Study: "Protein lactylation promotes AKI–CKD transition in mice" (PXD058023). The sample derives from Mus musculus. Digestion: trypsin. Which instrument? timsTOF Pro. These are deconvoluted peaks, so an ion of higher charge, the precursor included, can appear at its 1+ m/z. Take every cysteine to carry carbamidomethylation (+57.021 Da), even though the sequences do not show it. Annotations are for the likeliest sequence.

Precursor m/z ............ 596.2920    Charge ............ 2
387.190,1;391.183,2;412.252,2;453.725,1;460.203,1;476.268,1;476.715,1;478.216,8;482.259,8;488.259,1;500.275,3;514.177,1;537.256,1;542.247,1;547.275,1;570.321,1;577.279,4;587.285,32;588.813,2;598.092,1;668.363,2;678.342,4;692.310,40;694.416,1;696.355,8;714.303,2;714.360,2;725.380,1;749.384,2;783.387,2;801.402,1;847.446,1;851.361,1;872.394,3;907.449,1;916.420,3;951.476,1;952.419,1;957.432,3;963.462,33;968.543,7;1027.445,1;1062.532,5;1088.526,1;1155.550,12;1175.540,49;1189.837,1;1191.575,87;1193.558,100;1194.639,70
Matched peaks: 387.190 (internal-GK[hydroxyisobutyryl]D), 391.183 (y3), 453.725 (y7 2+), 460.203 (y4-H2O), 478.216 (y4), 482.259 (b4-H2O), 500.275 (b4), 577.279 (y5), 587.285 (parent-H2O 2+), 692.310 (y6), 696.355 (b6-H2O), 714.360 (b6), 783.387 (b7-H2O), 801.402 (b7), 916.420 (b8), 963.462 (y8), 1027.445 (b9-H2O), 1062.532 (y9), 1191.575 (parent)
Proposed sequence: EVGK[hydroxyisobutyryl]DVSDEK - fairly high, 90%
Elemental formula: C49H82N12O22; Monoisotopic mass: 1190.5667 Da; Precursor mass error: +2.3 ppm; Backbone bonds with an ion: 8 of 9; Observed mass: 1190.569 Da; Residues the ladder does not order: E9-K10